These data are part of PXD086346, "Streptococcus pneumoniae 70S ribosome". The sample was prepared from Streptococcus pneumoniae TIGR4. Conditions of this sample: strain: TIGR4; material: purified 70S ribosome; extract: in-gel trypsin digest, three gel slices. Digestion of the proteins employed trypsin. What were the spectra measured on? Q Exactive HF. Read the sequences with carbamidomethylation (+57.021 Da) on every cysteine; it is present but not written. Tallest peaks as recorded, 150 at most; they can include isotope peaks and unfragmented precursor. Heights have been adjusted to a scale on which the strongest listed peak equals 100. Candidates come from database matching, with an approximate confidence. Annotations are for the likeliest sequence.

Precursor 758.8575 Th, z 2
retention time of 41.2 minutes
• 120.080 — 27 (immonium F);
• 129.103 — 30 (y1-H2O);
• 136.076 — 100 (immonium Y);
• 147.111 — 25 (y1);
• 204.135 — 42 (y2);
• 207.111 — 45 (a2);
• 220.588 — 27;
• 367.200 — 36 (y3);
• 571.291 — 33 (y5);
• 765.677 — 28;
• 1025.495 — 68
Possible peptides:
- AYQEPNKDGFYGK 90%
Elemental formula: C69H97N17O22; Share of listed intensity explained: 73%; From protein: Tryptophan synthase beta chain (trpB, Q97P32); Position in protein: 2-14; Protein's organism: Streptococcus pneumoniae; Neutral mass: 1515.700 Da